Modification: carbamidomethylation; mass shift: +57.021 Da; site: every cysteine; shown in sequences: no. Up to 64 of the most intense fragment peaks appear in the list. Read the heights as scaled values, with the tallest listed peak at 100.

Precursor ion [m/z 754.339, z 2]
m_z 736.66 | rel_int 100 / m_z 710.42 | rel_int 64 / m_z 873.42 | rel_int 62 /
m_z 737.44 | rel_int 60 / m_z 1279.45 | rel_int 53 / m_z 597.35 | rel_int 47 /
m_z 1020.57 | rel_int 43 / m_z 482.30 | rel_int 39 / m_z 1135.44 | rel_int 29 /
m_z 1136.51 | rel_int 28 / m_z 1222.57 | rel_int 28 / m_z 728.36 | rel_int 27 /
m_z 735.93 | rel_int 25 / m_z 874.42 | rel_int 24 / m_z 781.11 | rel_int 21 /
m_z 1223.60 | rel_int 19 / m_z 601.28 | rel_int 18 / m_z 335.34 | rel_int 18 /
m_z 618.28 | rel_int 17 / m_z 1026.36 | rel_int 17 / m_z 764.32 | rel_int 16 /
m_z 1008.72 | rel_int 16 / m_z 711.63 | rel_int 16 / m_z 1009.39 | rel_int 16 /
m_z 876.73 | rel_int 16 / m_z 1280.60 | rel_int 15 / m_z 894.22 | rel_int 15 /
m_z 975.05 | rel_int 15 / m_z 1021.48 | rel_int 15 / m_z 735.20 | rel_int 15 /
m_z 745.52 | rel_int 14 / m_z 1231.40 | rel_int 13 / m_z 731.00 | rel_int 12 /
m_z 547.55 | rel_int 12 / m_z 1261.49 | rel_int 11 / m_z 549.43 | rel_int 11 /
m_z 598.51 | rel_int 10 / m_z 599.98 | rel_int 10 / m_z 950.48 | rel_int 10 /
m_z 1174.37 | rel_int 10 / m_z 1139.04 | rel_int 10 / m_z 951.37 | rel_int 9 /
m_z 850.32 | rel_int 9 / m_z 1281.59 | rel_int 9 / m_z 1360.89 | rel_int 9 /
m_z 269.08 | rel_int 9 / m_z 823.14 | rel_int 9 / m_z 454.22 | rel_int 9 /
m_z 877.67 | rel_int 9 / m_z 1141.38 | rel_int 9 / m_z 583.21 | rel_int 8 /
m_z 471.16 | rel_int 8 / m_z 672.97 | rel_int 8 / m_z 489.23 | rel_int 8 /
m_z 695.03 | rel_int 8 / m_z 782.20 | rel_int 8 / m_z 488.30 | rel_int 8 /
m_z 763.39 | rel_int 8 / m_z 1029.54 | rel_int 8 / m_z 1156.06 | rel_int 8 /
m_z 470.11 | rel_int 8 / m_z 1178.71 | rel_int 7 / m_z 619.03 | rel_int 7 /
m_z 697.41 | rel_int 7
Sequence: NNGSDFYLDFSTK (0.99)
Chemical formula: C67H94N16O24 | Monoisotopic mass: 1506.6627 Da | Explained intensity: 47% | Precursor neutral mass: 1506.663 Da
Assigned peaks: {"269.08": "b3-NH3+", "335.34": "y3+", "470.11": "b5-H2O+", "471.16": "b5-NH3+", "482.30": "y4+", "488.30": "b5+", "597.35": "y5+", "598.51": "y5+ iso1", "618.28": "b6-NH3+", "697.41": "y12++", "710.42": "y6+", "745.52": "precursor-H2O++", "873.42": "y7+", "874.42": "y7+ iso1", "1009.39": "b9-NH3+", "1020.57": "y8+", "1021.48": "y8+ iso1", "1026.36": "b9+", "1135.44": "y9+", "1222.57": "y10+", "1223.60": "y10+ iso1", "1279.45": "y11+", "1280.60": "y11+ iso1"}

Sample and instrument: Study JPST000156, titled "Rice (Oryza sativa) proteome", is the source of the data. The sample is from Oryza sativa. The sample: material: undifferentiated cultured cells; extract: tryptic digest. Protein cleavage by trypsin. The mass spectrometer was LTQ Orbitrap. MS2 resolution: low (0.5 m/z tolerance).